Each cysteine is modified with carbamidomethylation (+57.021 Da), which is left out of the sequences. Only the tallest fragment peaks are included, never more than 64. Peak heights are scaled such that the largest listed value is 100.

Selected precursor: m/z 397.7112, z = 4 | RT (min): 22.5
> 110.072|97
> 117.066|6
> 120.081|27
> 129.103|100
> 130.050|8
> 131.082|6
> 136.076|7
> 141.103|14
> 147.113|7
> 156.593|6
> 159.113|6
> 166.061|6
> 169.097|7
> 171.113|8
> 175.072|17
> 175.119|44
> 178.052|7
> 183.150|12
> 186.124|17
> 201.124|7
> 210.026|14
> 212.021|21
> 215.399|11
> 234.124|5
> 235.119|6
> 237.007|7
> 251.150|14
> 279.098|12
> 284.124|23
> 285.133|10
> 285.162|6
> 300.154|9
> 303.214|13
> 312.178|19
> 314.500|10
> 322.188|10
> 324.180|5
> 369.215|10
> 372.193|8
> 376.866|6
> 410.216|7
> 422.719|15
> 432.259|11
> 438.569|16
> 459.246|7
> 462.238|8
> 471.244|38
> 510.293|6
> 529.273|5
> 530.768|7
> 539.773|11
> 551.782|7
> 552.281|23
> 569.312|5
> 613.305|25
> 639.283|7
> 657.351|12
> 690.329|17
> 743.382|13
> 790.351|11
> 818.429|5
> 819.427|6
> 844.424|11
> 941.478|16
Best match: PADLLHPTSSHEKR
Confidence: 0.99
Modified residues: none; Formula: C68H110N22O22; Theoretical neutral mass: 1586.8165 Da; Cleavages seen: 10 of 13; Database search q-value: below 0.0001; Species: Ectocarpus siliculosus; Measured neutral mass: 1586.816 Da; Residues the ladder does not order: P1-A2
Ion assignments: 110.072 (Imm-H); 141.103 (a2); 169.097 (b2); 175.072 (int SS); 175.119 (y1); 235.119 (int HP); 251.150 (int LH); 284.124 (b3); 285.162 (y4^2+); 300.154 (int ADL); 303.214 (y2); 314.500 (y8^3+); 324.180 (b6^2+); 372.193 (y6^2+); 422.719 (y7^2+); 432.259 (y3); 462.238 (y8-H2O^2+); 471.244 (y8^2+); 510.293 (b5); 530.768 (y9-H2O^2+); 539.773 (y9^2+); 552.281 (y4-NH3); 569.312 (y4); 743.382 (y6); 844.424 (y7); 941.478 (y8)

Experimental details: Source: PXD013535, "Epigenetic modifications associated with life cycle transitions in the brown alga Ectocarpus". Organism of origin: Ectocarpus siliculosus. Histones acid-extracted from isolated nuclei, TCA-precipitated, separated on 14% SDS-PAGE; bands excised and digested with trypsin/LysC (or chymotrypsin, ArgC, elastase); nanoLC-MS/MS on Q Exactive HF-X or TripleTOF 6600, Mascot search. Experimental condition: strain: Ec32; material: histones from isolated nuclei; extract: acid-extracted histones, SDS-PAGE gel band, protease digest. Proteolysis was carried out with trypsin. The peptide ions were fragmented by HCD; the mass spectrometer was Q Exactive HF-X.